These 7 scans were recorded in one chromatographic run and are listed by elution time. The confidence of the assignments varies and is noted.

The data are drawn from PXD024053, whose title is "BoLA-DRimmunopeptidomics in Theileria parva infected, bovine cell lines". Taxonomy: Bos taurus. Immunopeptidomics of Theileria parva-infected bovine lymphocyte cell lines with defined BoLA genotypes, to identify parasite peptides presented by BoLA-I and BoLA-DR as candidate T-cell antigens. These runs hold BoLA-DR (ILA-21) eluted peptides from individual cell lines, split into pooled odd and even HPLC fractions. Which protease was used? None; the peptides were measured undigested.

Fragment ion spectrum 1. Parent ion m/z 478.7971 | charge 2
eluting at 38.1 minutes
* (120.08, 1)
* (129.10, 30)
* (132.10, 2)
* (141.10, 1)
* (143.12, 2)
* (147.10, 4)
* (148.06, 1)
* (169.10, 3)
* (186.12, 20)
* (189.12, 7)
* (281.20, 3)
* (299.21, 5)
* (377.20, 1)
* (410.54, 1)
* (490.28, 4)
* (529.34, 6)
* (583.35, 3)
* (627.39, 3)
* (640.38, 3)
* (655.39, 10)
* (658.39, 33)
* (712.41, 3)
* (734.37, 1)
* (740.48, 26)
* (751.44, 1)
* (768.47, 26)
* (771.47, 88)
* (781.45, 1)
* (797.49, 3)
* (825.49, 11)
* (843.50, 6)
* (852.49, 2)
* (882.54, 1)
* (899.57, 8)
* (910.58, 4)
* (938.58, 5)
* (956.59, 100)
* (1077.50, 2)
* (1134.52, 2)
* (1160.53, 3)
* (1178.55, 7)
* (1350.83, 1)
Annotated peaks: {"132.10": "y(1)+ +L", "189.12": "y(2)+ +G", "529.34": "y(5)+ +RAI", "658.39": "y(6)+ +E", "771.47": "y(7)+ +I", "899.57": "y(8)+ +K", "186.12": "b(2)+ +GK", "299.21": "b(3)+ +I", "655.39": "b(6)+ +ERA", "768.47": "b(7)+ +I", "825.49": "b(8)+ +G", "640.38": "y(6)-H2O+", "882.54": "y(8)-NH3+", "169.10": "b(2)-NH3+", "281.20": "b(3)-H2O+", "751.44": "b(7)-NH3+", "627.39": "a(6)+", "740.48": "a(7)+", "797.49": "a(8)+", "956.59": "precursor+"}
Proposed sequence: GKIERAIGL (confidence 0.99)
Modifications: none | Monoisotopic mass: 955.5815 Da | Precursor error: -1.9 ppm | Protein's organism: Bos taurus

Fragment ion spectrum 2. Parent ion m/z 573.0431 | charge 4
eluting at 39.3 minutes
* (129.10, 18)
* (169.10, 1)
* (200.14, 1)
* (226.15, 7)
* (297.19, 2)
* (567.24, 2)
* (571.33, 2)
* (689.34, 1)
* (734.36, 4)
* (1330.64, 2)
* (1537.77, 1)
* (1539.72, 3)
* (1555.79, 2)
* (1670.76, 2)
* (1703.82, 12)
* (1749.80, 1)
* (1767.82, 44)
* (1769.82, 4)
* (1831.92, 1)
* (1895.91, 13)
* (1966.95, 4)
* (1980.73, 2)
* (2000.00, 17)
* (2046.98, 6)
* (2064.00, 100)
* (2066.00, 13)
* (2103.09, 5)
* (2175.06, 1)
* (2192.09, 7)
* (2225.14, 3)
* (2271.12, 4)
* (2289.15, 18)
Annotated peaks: {"734.36": "y(6)+", "1539.72": "y(13)+", "1670.76": "y(14)+ +M", "1767.82": "y(15)+ +P", "1895.91": "y(16)+ +K", "1966.95": "y(17)+ +A", "2064.00": "y(18)+ +P", "2192.09": "y(19)+ +K", "226.15": "b(2)+ +PK", "1555.79": "b(14)+", "1703.82": "y(15)-CH4SO+", "1749.80": "y(15)-H2O+", "1831.92": "y(16)-CH4SO+", "2000.00": "y(18)-CH4SO+", "2046.98": "y(18)-NH3+", "2175.06": "y(19)-NH3+", "1537.77": "b(14)-H2O+", "2289.15": "precursor+", "169.10": "PA internal", "200.14": "AK internal", "297.19": "KPA internal"}
Proposed sequence: PKPAKPMSQMRMATPM[+15.9949]LMRA (confidence 0.50); PKPAKPMSQMRMATPMLM[+15.9949]RA (confidence 0.40)
Positional isomers that this scan does not fully resolve.

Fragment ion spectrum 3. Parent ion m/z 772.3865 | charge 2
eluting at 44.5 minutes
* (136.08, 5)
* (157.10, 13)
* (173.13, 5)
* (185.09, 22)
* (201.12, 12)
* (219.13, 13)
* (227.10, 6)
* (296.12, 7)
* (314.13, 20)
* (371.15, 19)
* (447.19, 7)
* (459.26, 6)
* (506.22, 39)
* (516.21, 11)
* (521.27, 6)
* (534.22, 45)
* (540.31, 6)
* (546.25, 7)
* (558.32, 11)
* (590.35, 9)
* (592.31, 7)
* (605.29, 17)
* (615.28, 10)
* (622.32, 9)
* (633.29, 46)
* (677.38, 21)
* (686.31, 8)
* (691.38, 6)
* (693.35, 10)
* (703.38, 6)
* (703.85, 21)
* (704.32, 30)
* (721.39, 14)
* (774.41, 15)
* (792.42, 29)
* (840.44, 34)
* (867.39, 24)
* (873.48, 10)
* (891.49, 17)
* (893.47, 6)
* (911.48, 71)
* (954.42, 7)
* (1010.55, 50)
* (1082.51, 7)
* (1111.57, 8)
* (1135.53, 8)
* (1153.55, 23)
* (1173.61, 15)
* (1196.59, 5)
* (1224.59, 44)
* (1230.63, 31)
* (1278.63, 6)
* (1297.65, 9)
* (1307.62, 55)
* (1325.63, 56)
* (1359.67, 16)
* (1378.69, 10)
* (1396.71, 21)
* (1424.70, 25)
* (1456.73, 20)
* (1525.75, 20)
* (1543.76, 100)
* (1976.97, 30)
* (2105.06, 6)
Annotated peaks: {"219.13": "y(2)+ +VT", "590.35": "y(6)+", "677.38": "y(7)+ +S", "840.44": "y(8)+ +Y", "911.48": "y(9)+ +A", "1010.55": "y(10)+ +V", "1173.61": "y(11)+ +Y", "1230.63": "y(12)+ +G", "1359.67": "y(13)+ +E", "1456.73": "y(14)+ +P", "185.09": "b(2)+ +SP", "314.13": "b(3)+ +E", "371.15": "b(4)+ +G", "534.22": "b(5)+ +Y", "633.29": "b(6)+ +V", "704.32": "b(7)+ +A", "867.39": "b(8)+ +Y", "954.42": "b(9)+ +S", "1082.51": "b(10)+ +K", "1153.55": "b(11)+ +A", "1224.59": "b(12)+ +A", "1325.63": "b(13)+ +T", "1424.70": "b(14)+ +V", "201.12": "y(2)-H2O+", "893.47": "y(9)-H2O+", "296.12": "b(3)-H2O+", "516.21": "b(5)-H2O+", "615.28": "b(6)-H2O+", "686.31": "b(7)-H2O+", "1135.53": "b(11)-H2O+", "1307.62": "b(13)-H2O+", "703.85": "b(14)-H2O++", "157.10": "a(2)+", "506.22": "a(5)+", "605.29": "a(6)+", "1196.59": "a(12)+", "1396.71": "a(14)+", "1543.76": "precursor+", "227.10": "PE internal", "447.19": "PEGY internal", "546.25": "PEGYV internal", "136.08": "imm. Y"}
Proposed sequence: SPEGYVAYSKAATVT (confidence 0.99)
Modifications: none | Monoisotopic mass: 1542.7566 Da | Precursor error: +1.2 ppm | Protein's organism: Bos taurus

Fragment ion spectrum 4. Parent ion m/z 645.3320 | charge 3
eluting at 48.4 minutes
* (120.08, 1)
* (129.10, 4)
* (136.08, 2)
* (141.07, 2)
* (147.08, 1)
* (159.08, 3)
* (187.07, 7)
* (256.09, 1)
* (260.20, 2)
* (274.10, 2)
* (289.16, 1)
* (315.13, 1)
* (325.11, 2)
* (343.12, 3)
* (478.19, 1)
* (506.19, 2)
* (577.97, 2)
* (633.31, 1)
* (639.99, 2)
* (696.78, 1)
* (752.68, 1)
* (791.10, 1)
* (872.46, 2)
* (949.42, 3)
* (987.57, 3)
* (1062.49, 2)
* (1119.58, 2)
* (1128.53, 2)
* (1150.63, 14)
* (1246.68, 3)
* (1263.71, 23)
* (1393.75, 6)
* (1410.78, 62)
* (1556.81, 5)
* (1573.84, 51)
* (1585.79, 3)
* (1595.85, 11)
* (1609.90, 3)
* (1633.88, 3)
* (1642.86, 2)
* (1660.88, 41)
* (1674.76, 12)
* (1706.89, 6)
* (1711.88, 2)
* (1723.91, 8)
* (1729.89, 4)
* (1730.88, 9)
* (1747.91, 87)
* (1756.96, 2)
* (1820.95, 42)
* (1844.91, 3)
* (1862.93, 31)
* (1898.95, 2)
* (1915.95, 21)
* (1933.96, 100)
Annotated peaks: {"289.16": "y(2)+ +RN", "987.57": "y(8)+", "1150.63": "y(9)+ +Y", "1263.71": "y(10)+ +L", "1410.78": "y(11)+ +F", "1573.84": "y(12)+ +Y", "1660.88": "y(13)+ +S", "1747.91": "y(14)+ +S", "1862.93": "y(15)+ +D", "187.07": "b(2)+ +AD", "274.10": "b(3)+ +S", "1246.68": "y(10)-NH3+", "1393.75": "y(11)-NH3+", "1556.81": "y(12)-NH3+", "1642.86": "y(13)-H2O+", "1729.89": "y(14)-H2O+", "1730.88": "y(14)-NH3+", "1844.91": "y(15)-H2O+", "256.09": "b(3)-H2O+", "343.12": "b(4)-H2O+", "506.19": "b(5)-H2O+", "159.08": "a(2)+", "1933.96": "precursor+", "120.08": "imm. F", "136.08": "imm. Y"}
Proposed sequence: ADSSYFLYSKLRVDRN (confidence 0.99)
Modifications: none | Monoisotopic mass: 1932.9694 Da | Precursor error: +2.5 ppm | Protein's organism: Bos taurus

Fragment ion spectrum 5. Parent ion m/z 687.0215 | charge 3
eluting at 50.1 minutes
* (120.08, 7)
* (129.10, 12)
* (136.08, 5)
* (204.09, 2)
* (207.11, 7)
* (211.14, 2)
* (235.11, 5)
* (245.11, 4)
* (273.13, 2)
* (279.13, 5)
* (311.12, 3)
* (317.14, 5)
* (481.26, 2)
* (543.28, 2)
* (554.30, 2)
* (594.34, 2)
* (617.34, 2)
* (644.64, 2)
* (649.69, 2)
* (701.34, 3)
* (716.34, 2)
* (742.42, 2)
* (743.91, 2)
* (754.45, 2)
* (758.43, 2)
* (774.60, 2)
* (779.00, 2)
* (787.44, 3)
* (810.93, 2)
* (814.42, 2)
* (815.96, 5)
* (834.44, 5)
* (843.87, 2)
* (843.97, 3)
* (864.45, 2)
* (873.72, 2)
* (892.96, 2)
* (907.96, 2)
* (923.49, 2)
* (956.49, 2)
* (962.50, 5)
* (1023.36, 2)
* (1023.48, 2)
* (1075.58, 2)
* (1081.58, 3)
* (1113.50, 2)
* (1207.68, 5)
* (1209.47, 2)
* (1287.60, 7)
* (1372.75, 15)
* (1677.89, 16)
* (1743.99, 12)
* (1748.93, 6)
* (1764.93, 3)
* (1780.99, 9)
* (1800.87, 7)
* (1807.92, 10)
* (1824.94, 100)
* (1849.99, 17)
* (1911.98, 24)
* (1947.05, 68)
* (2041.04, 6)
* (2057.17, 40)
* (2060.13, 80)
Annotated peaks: {"311.12": "y(2)+ +YE", "923.49": "y(7)+", "554.30": "y(9)++ +AL", "864.45": "y(14)++", "1824.94": "y(15)+ +P", "235.11": "b(2)+ +FS", "1023.48": "b(9)+", "810.93": "b(14)++", "1748.93": "b(15)+ +Q", "1911.98": "b(16)+ +Y", "956.49": "b(16)++", "1807.92": "y(15)-NH3+", "207.11": "a(2)+", "120.08": "imm. F", "136.08": "imm. Y"}
Proposed sequence: FSPSDRVYALKDKLQYE (confidence 0.99)
Modifications: none | Monoisotopic mass: 2058.0422 Da | Precursor error: +0.2 ppm | Protein's organism: Bos taurus
Apparently also in the isolation window: IPYISSREKIDISKIPNS (3+), giving b(2)+ 211.14, y(3)+ 317.14, b(15)+ 1743.99, y(16)+ 1849.99, y(17)+ 1947.05

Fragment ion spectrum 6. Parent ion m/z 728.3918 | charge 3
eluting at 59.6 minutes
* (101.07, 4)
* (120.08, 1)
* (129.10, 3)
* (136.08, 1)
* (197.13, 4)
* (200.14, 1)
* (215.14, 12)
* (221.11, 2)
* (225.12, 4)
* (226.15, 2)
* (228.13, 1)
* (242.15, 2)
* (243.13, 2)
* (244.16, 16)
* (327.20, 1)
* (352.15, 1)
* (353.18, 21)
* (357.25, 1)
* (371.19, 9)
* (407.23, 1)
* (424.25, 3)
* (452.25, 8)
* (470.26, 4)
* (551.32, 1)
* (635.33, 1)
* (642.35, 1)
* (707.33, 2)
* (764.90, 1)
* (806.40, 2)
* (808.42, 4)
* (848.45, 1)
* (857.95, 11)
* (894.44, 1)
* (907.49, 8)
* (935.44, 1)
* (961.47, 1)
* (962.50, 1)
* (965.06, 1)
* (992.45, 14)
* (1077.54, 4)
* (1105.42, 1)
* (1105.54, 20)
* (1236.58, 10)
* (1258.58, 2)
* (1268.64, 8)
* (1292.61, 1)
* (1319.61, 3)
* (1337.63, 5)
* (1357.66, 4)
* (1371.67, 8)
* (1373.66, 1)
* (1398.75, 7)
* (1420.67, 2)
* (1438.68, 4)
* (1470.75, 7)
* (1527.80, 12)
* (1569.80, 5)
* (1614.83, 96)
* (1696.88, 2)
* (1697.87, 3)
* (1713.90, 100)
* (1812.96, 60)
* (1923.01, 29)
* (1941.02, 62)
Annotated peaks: {"244.16": "y(2)+ +PK", "357.25": "y(3)+ +L", "1398.75": "y(12)+", "1527.80": "y(13)+ +E", "1614.83": "y(14)+ +S", "1713.90": "y(15)+ +V", "1812.96": "y(16)+ +V", "1941.02": "y(17)+ +Q", "243.13": "b(2)+ +EI", "371.19": "b(3)+ +Q", "470.26": "b(4)+ +V", "129.10": "y(1)-H2O+", "226.15": "y(2)-H2O+", "1696.88": "y(15)-NH3+", "848.45": "y(15)-H2O++", "1923.01": "y(17)-H2O+", "962.50": "y(17)-NH3++", "225.12": "b(2)-H2O+", "353.18": "b(3)-H2O+", "452.25": "b(4)-H2O+", "551.32": "b(5)-H2O+", "215.14": "a(2)+", "200.14": "QV-CO internal", "228.13": "QV internal", "242.15": "IQ internal", "327.20": "QVV internal", "101.07": "imm. Q"}
Proposed sequence: EIQVVSEEELQRDSLALPK (confidence 0.90)
Modifications: none | Monoisotopic mass: 2182.1481 Da | Precursor error: +2.5 ppm | Protein's organism: Bos taurus
Apparently also in the isolation window: HDHFGIVEGLMTT (2+), giving y(2)+ 221.11, y(3)+ 352.15, b(6)+ 707.33, b(7)+ 806.40, b(8)+ 935.44, b(9)+ 992.45, b(10)+ 1105.54, b(11)+ 1236.58, b(12)+ 1337.63

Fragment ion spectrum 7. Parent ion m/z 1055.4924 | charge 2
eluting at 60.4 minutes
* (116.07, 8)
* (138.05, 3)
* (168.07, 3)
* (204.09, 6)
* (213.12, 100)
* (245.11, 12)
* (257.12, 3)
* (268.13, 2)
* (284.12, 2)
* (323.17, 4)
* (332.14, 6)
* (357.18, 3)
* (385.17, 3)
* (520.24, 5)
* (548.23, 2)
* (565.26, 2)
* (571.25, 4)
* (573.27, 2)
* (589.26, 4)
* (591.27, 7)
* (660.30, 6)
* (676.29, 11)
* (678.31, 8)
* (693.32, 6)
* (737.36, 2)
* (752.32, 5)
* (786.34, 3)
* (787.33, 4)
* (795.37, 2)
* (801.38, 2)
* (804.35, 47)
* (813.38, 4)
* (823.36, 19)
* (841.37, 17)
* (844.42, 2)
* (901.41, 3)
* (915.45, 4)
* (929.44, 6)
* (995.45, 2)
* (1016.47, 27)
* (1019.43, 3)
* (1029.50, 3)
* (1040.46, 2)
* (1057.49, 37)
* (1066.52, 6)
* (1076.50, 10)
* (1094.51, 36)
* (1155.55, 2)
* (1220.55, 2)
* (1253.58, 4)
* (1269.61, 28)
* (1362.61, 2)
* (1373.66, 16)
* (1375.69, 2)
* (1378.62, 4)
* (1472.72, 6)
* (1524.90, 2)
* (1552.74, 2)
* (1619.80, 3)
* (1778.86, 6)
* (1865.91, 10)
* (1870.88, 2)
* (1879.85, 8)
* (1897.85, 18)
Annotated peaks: {"116.07": "y(1)+ +P", "213.12": "y(2)+ +P", "1016.47": "y(9)+", "1269.61": "y(12)+ +PGV", "357.18": "b(4)+", "520.24": "b(5)+ +Y", "591.27": "b(6)+ +A", "678.31": "b(7)+ +S", "841.37": "b(8)+ +Y", "995.45": "b(10)+ +PG", "1094.51": "b(11)+ +V", "1897.85": "b(18)+", "323.17": "y(3)-H2O+", "901.41": "y(8)-H2O+", "268.13": "b(3)-H2O+", "573.27": "b(6)-H2O+", "660.30": "b(7)-H2O+", "823.36": "b(8)-H2O+", "1076.50": "b(11)-H2O+", "1879.85": "b(18)-H2O+", "813.38": "a(8)+", "1066.52": "a(11)+", "257.12": "QQ internal", "284.12": "PAD internal", "385.17": "PADT internal", "548.23": "PADTY internal", "676.29": "PADTYQ internal"}
Proposed sequence: PSTAYASYPGVPADTYQQPP (confidence 0.90)
Modifications: none | Monoisotopic mass: 2108.9691 Da | Precursor error: +0.5 ppm | Protein's organism: Bos taurus